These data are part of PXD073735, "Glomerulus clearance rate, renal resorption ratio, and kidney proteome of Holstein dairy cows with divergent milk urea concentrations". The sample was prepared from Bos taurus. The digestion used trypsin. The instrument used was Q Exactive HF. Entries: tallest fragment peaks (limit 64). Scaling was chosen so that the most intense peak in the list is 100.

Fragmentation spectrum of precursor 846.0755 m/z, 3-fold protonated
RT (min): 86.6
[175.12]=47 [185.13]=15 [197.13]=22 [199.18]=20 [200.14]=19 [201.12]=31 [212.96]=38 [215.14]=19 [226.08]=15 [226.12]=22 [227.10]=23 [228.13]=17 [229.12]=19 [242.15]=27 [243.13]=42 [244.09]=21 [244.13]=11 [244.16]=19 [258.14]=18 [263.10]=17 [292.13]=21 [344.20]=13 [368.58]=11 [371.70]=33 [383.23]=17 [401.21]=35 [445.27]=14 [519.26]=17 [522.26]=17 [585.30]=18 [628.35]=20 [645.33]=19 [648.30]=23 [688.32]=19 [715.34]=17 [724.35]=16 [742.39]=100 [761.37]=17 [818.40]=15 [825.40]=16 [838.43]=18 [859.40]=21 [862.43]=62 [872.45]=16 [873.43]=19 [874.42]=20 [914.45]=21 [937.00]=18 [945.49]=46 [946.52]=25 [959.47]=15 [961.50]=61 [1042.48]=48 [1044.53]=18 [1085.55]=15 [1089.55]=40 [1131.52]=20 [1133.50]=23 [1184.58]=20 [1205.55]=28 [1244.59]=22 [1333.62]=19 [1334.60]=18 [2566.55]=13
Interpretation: ALDREEQAEYQ(deam)LQVTLETENR (confidence 90%)
Mods: deamidation on Q11 | Chemical formula: C106H170N30O42 | Mass error: -1.7 ppm | Explained intensity: 28% | Protein: Cadherin-16 (CDH16, Q5E9G7) | Position in protein: 83-103 | Species: Bos taurus | Order taken from the database: A1-L2, D3-E5, E6-E9, T18-N20
Fragment matches:
ion	m/z
y1	175.12
y4	519.26
y5	648.30
y6	761.37
y7	862.43
y8	961.50
y9	1089.55
b2	185.13
b5	585.30
b9	1042.48
b10	1205.55
b11	1334.60
b12²⁺	724.35
b12-H2O²⁺	715.34